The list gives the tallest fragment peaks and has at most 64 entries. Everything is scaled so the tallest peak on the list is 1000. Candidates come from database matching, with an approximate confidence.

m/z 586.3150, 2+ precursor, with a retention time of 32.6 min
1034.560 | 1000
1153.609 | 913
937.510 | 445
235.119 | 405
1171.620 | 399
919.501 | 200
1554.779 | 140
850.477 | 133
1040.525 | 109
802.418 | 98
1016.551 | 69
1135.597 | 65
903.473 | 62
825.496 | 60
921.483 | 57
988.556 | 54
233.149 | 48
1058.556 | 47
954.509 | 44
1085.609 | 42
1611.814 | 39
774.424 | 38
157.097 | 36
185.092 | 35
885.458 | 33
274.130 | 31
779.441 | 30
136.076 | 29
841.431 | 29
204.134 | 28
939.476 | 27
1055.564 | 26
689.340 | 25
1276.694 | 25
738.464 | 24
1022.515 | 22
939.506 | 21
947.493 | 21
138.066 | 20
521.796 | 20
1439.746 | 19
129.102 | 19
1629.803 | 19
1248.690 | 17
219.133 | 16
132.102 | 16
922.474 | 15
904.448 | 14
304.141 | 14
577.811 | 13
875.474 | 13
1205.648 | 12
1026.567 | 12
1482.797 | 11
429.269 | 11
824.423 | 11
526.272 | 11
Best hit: HPSANRYLTL
Assignment confidence: almost certain
Modifications: none | Molecular formula: C52H82N16O15 | Error: +0.8 ppm | Backbone bonds with an ion: 6 of 9 | Neutral mass: 1170.615 Da | Residues the ladder does not order: N5-L8
Peak identities: 132.102 -> y1, 233.149 -> y2, 779.441 -> y6, 850.477 -> y7, 937.510 -> y8, 1034.560 -> y9, 235.119 -> b2, 939.476 -> b8, 1040.525 -> b9, 919.501 -> y8-H2O, 1016.551 -> y9-H2O, 304.141 -> b3-H2O, 1022.515 -> b9-H2O, 1171.620 -> precursor, 157.097 -> internal-PS-CO, 185.092 -> internal-PS, 526.272 -> internal-PSANR, 689.340 -> internal-PSANRY, 136.076 -> imm(Y)

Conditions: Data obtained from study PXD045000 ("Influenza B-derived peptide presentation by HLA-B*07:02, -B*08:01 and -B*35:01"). The material is from Homo sapiens. Sample conditions: strain: C1R.B*07:02; material: B-lymphoblastoid cells; genotype: transfected with HLA-B*07:02; treatment: uninfected; extract: HLA class I peptides immunopurified with W6/32 antibody; fraction: pool 8. A protease was not used on the sample before the peptides were measured. Which instrument? Q Exactive.